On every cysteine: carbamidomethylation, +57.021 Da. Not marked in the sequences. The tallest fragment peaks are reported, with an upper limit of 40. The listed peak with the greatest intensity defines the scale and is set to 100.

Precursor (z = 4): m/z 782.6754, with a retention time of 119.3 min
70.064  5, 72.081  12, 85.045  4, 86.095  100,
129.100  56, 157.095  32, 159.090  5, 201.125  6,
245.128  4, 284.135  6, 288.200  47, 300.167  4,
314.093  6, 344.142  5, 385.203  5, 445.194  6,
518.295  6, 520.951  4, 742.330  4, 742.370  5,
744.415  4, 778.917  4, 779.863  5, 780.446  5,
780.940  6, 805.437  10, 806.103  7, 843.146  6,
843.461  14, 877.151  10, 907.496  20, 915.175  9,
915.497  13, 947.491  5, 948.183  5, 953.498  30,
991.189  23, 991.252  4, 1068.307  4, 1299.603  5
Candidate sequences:
1. GVIDDTIGEGTHFLIPWLQKPFIFDIR: probable
Modified residues: none
Monoisotopic mass: 3126.6542 Da
Precursor error: +5.8 ppm
Share of listed intensity explained: 79%
Cleavages seen: 9 of 26
Order not fixed by the main ion series: G1-V2, D5-T6, G8-I15, P16-Q19, P21-D25, I26-R27
Identified fragments: 288.20 = y2; 907.50 = y7; 518.30 = y8^2+; 780.45 = y12^2+; 805.44 = y20^3+; 843.15 = y21^3+; 915.18 = y23^3+; 953.50 = y24^3+; 991.19 = y25^3+; 157.10 = b2; 385.20 = b4; 947.49 = b25^3+; 129.10 = a2; 245.13 = internal-PF; 284.14 = internal-PW; 300.17 = internal-WL; 344.14 = internal-IDD; 445.19 = internal-IDDT; 70.06 = imm(P); 72.08 = imm(V); 86.10 = imm(L/I); 159.09 = imm(W)

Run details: The biological material was derived from Morus alba. Experimental condition: material: suspension culture cells; extract: total protein, phenol extraction, tryptic digest; time: 24 h. Enzymatic digestion was performed using trypsin. Acquired on 6550 iFunnel Q-TOF LC/MS with CID.